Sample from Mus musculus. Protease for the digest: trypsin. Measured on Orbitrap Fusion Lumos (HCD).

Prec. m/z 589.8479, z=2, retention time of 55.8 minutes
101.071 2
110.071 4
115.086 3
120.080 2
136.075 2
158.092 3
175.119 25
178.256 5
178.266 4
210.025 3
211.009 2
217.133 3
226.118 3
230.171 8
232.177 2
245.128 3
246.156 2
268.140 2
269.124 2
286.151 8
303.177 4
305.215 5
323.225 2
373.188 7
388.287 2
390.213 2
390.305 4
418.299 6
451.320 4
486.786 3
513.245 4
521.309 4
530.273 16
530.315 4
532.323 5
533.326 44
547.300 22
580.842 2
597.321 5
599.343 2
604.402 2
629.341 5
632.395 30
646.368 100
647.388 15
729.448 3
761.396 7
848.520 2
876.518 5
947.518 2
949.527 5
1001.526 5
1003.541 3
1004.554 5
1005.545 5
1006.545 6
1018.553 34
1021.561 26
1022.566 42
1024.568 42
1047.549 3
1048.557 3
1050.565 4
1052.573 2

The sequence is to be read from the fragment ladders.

The precursor's neutral mass is 1177.681 Da, given m/z 589.8479 and charge 2+.

y ladder as read from the C-terminus, with water plus a proton (19.018) as the base:
y1 175.119: +156.101 = R
y2 303.177: +128.058 = Q
y4 547.300: +244.123 = a gap that fits F + P, or L/I + M (order open)
y5 646.368: +99.068 = V
y6 761.396: +115.028 = D
Difference between MH+ and the last y ion: 417.29 = L/I with the terminal +304.21

b series read N-terminus first; origin at a proton (1.007):
b1 418.299: +417.292 = L/I with the terminal +304.21
b2 533.326: +115.027 = D
b3 632.395: +99.069 = V
b4 729.448: +97.053 = P
b5 876.518: +147.070 = F
MH+ minus water minus the last b ion: 284.16 = a gap that fits Q + R (order open)

For the matched peptide, [TMTpro]-LDVPFQR, the calculated mass is 1177.678 Da. The steps do not tell L from I, so the letters chosen there are not shown by the ladders.

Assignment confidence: near certain
Ions assigned:
646.368  y5+
533.326  b2+
632.395  b3+
175.119  y1+
547.300  y4+
530.273  y4-NH3+
286.151  y2-NH3+
761.396  y6+
373.188  int PFQ
418.299  b1+
305.215  intact tag
876.518  b5+
629.341  y5-NH3+
390.305  a1+
303.177  y2+
217.133  int PF-CO
245.128  int PF
729.448  b4+
158.092  y1-NH3+
120.080  imm(F)
101.071  imm(Q)
604.402  a3+
848.520  a5+
580.842  prec-H2O++